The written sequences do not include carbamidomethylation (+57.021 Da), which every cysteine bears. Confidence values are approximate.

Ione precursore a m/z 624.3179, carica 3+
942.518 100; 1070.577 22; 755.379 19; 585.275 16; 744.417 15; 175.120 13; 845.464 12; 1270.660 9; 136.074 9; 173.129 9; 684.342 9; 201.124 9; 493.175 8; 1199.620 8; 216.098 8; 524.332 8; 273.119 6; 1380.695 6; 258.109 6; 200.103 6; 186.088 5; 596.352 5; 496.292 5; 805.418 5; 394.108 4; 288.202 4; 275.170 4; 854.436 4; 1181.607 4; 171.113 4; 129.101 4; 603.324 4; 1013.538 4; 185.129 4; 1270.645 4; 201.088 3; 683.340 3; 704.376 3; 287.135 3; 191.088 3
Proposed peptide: LSGQSQAEGAPTGYHLVR
Assignment confidence: confident, 99%
Calculated monoisotopic mass: 1869.9333 Da | Mass error: -0.8 ppm | Backbone bonds with an ion: 9 of 17
Matched peaks: {"y1": 175.120, "y4": 524.332, "y6": 744.417, "y7": 845.464, "y8": 942.518, "y10": 1070.577, "y11": 1199.620, "y12": 1270.660, "b2": 201.124, "y11-18": 1181.607, "y13-18": 1380.695, "a2": 173.129, "internal GQ": 186.088, "internal QA": 200.103, "internal AE": 201.088, "internal QS": 216.098, "internal AEG": 258.109, "internal SGQ": 273.119, "internal SQA": 287.135, "imm. Y": 136.074}

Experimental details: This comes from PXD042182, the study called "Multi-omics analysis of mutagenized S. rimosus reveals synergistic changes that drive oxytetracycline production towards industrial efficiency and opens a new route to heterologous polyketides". The analysed material came from Streptomyces rimosus subsp. rimosus. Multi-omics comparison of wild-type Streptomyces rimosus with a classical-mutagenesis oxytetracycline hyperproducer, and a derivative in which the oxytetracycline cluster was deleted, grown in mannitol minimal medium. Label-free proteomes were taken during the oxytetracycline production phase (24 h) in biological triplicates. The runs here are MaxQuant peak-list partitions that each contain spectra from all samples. Experimental condition: material: cells. Digested with trypsin. Instrument = Q Exactive HF. Charge deconvolution was applied to those fragments whose charge was readable.